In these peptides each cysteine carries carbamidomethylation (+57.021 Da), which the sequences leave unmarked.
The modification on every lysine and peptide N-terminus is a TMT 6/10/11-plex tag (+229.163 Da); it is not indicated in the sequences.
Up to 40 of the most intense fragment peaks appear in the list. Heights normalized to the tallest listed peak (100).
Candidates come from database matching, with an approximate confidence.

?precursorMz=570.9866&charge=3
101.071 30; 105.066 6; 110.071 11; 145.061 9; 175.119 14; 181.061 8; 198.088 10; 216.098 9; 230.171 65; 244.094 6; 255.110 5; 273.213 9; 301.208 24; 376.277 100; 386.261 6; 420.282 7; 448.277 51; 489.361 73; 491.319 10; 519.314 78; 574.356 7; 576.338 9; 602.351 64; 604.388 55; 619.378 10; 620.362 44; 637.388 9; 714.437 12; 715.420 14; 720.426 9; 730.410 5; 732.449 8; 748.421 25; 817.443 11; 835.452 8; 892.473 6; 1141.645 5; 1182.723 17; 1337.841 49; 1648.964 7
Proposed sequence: AFATQSGSQDLK (firm)
Mods: only the fixed ones | Theoretical neutral mass: 1709.9354 Da | Mass error: +1.5 ppm | Explained intensity: 82% | Bonds covered: 11 of 11 | Source protein: Early growth response protein 1 (EGR1, P18146) | Residues: 294-305 | Precursor neutral mass: 1709.938 Da
Fragment ions: 101.071 is Q immonium, 145.061 is SG internal, 198.088 is QS-H2O internal, 216.098 is QS internal, 230.171 is whole tag, 244.094 is QD internal, 273.213 is a1, 301.208 is b1, 376.277 is y1, 420.282 is a2, 448.277 is b2, 489.361 is y2, 491.319 is a3, 519.314 is b3, 602.351 is b4-H2O, 604.388 is y3, 620.362 is b4, 714.437 is y4-H2O, 715.420 is y4-NH3, 720.426 is a5, 730.410 is b5-H2O, 732.449 is y4, 748.421 is b5, 817.443 is b6-H2O, 835.452 is b6, 892.473 is b7

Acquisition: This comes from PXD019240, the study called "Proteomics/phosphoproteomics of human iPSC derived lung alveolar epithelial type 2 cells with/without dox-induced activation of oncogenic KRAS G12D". The biological material was derived from Homo sapiens. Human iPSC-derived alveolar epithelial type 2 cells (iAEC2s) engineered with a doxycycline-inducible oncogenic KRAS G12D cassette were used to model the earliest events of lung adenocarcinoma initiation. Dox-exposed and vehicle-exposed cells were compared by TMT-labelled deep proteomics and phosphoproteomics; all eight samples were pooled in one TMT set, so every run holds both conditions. Sample details: strain: iPSC line with NKX2-1 GFP and SFTPC tdTomato reporters; material: iPSC-derived alveolar epithelial type 2 cells; genotype: doxycycline-inducible KRAS G12D in AAVS1; extract: whole proteome; tmt mix: doxycycline vs vehicle. The peptides result from digestion with trypsin. The instrument used was Q Exactive HF-X. The software merged each recognised isotope cluster into one peak at charge 1.